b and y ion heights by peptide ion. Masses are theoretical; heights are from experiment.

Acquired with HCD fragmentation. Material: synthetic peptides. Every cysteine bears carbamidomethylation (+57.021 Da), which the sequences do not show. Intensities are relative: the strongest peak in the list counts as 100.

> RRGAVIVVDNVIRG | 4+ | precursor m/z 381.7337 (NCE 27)
232.140 13 y2
270.672 11 b5(2+)
313.210 19 b2
327.214 53 b6(2+)
345.224 84 y3
376.748 100 b7(2+)
426.282 26 b8(2+)
444.293 16 y4
483.796 76 b9(2+)
540.817 62 b10(2+)
558.336 19 y5
653.421 6 b6
673.363 11 y6

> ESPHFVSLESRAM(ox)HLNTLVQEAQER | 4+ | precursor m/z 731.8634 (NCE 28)
175.119 15 y1
217.082 5 b2
304.162 5 y2
380.683 6 y6(2+)
432.220 4 y3
451.194 5 b4
503.257 30 y4
542.256 4 b14(3+)
579.951 13 b15(3+)
598.262 5 b5
617.965 18 b16(3+)
632.300 53 y5
635.315 4 b11(2+)
651.648 19 b17(3+)
689.342 14 b18(3+)
697.330 6 b6
722.365 6 b19(3+)
744.351 9 b13(2+)
760.358 100 y6
776.397 7 y20(3+)
784.362 3 b7
812.880 15 b14(2+)
825.420 8 y21(3+)
859.427 74 y7
869.422 14 b15(2+)
871.106 5 y22(3+)
874.431 5 b23(3+)
897.446 4 b8
903.457 6 y23(3+)
926.444 10 b16(2+)
972.511 19 y8
976.968 7 b17(2+)
1033.510 8 b18(2+)
1073.559 7 y9
1083.044 9 b19(2+)
1187.601 12 y10

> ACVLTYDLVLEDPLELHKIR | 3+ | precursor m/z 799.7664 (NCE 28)
175.119 6 y1
232.075 100 b2
288.203 4 y2
331.143 77 b3
416.298 6 y3
444.228 12 b4
503.314 19 y8(2+)
545.275 7 b5
553.357 7 y4
560.827 7 y9(2+)
625.349 9 y10(2+)
666.441 7 y5
681.891 22 y11(2+)
731.425 17 y12(2+)
787.967 17 y13(2+)
795.484 5 y6
845.480 33 y14(2+)
927.012 57 y15(2+)
977.536 89 y16(2+)
1005.620 48 y8
1034.078 92 y17(2+)
1083.612 52 y18(2+)
1120.647 17 y9
1249.690 21 y10
1362.774 22 y11
1461.842 7 y12

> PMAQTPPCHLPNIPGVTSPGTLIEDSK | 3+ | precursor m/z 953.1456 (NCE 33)
147.113 10 y1
229.101 43 b2
234.145 28 y2
300.138 39 b3
349.172 16 y3
428.196 27 b4
478.214 22 y4
480.256 11 y9(2+)
510.723 26 b9(2+)
529.244 24 b5
567.265 17 b10(2+)
591.298 18 y5
626.297 6 b6
672.813 30 b12(2+)
700.867 21 y14(2+)
704.383 14 y6
729.355 11 b13(2+)
757.409 6 y15(2+)
805.430 6 y7
862.452 13 y8
883.380 11 b8
959.504 87 y9
1020.439 22 b9
1046.536 28 y10
1133.523 37 b10
1147.584 37 y11
1165.096 30 y22(2+)
1215.620 8 y23(2+)
1303.674 15 y13
1344.619 17 b12
1400.727 100 y14
1457.703 20 b13
1724.906 15 y17

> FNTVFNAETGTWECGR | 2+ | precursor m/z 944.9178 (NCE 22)
175.119 2 y1
232.140 12 y2
262.119 22 b2
363.166 33 b3
392.171 23 y3
462.235 28 b4
521.214 23 y4
609.303 13 b5
707.293 26 y5
714.304 6 y12(2+)
723.346 9 b6
763.838 3 y13(2+)
794.383 16 b7
808.341 11 y6
814.362 14 y14(2+)
865.362 48 y7
923.426 9 b8
966.410 61 y8
1024.473 7 b9
1081.495 2 b10
1095.452 58 y9
1166.490 41 y10
1182.543 4 b11
1280.532 55 y11
1368.622 2 b12
1427.601 100 y12
1497.664 3 b13
1526.669 10 y13
1627.717 6 y14

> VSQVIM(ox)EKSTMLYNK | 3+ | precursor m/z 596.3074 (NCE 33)
147.113 50 y1
187.108 50 b2
261.156 81 y2
315.166 63 b3
414.235 5 b4
424.219 51 y3
537.303 30 y4
630.802 100 y10(2+)
668.344 8 y5
687.344 65 y11(2+)
736.878 50 y12(2+)
769.391 18 y6
800.907 24 y13(2+)
844.423 59 y14(2+)
856.423 41 y7
984.518 27 y8
1113.561 41 y9
1260.596 18 y10

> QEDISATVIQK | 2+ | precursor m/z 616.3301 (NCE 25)
147.113 9 y1
258.108 14 b2
275.171 13 y2
373.135 9 b3
388.255 13 y3
430.266 3 y8(2+)
486.219 5 b4
487.324 8 y4
487.779 1 y9(2+)
552.301 1 y10(2+)
573.251 1 b5
588.372 20 y5
644.289 1 b6
659.409 29 y6
746.441 100 y7
844.405 2 b8
859.525 10 y8
957.489 1 b9
974.552 28 y9
1085.547 1 b10
1103.594 4 y10

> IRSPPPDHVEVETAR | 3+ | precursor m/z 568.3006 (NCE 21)
175.119 3 y1
270.192 4 b2
347.204 6 y3
357.224 4 b3
382.208 3 b7(2+)
402.217 5 y7(2+)
450.738 89 b8(2+)
470.746 43 y8(2+)
476.246 13 y4
500.272 100 b9(2+)
564.793 47 b10(2+)
575.315 23 y5
614.328 15 b11(2+)
673.839 8 y12(2+)
678.849 13 b12(2+)
704.357 82 y6
717.355 11 y13(2+)
763.410 21 b7
803.426 31 y7
900.469 4 b8
940.485 4 y8

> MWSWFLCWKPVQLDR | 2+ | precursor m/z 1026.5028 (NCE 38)
175.119 43 y1
318.127 39 b2
403.230 7 y3
405.159 28 b3
531.289 7 y4
630.357 5 y5
727.410 100 y6
855.505 35 y7
1041.584 35 y8
1201.615 45 y9
1314.699 35 y10
1461.767 27 y11
1647.846 4 y12
1734.878 6 y13